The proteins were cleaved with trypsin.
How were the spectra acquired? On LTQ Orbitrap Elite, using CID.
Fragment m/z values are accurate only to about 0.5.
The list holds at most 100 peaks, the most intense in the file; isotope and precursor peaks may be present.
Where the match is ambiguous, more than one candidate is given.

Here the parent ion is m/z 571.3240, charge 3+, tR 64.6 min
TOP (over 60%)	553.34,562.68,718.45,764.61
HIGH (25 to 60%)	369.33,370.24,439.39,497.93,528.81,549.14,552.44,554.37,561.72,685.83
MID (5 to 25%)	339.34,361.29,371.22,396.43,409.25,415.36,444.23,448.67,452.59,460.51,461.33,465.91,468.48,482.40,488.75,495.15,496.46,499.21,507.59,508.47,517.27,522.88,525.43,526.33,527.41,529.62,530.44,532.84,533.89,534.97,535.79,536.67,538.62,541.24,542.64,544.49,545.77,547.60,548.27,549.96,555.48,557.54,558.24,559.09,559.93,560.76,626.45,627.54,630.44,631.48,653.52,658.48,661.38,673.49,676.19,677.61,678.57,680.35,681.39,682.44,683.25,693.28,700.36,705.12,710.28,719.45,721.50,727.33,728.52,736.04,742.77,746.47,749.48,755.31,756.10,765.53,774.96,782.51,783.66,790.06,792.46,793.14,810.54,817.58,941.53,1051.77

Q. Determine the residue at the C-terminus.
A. That is lysine (K).

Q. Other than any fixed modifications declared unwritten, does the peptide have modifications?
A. No, nothing to report.

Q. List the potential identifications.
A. AISAPAGLTIVGISQDAK
Probability correct: 99%

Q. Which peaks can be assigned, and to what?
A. y4 (461.33), y5 (548.27), y6 (661.38), y7 (718.45), y8 (817.58), y9 2+ (465.91), y16 2+ (764.61), b9 (782.51), b11 2+ (497.93), b12 2+ (526.33), b14 2+ (626.45), b17 2+ (783.66), y7 isotope (719.45)

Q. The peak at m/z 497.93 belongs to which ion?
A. Assignment for m/z 497.93: b11 2+, i.e. the first 11 residues (AISAPAGLTIV), charge 2+.

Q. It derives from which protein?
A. Alanine--glyoxylate aminotransferase family protein (KRQ00_000862, A0A9P3WRQ7), residues 192 to 209; the same sequence is also encoded elsewhere (other genes: 5).

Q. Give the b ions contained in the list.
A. b9, b11, b12, b14 and b17.

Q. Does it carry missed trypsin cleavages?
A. None.